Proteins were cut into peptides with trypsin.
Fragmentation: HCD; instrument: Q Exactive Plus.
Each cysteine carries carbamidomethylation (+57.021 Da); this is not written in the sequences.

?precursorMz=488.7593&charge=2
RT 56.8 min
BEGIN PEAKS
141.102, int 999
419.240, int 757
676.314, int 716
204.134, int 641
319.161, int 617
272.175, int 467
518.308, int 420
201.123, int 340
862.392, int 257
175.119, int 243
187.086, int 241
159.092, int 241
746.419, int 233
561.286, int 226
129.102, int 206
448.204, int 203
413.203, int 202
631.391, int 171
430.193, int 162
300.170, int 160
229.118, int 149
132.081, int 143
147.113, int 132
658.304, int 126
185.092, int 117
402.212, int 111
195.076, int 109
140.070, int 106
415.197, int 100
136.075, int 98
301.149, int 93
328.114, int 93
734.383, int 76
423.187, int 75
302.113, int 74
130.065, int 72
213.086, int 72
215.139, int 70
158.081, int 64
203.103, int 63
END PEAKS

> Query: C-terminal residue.
Arginine, written R.

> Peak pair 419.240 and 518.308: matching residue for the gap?
Gap of 99.068 observed, consistent with residue mass 99.068 for valine (V).

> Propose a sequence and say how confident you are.
ETDIVPFR [firm, 99%]

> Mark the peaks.
175.119 y1; 203.103 a2; 213.086 b2-H2O; 328.114 b3-H2O; 402.212 y3-NH3; 419.240 y3; 518.308 y4; 631.391 y5; 746.419 y6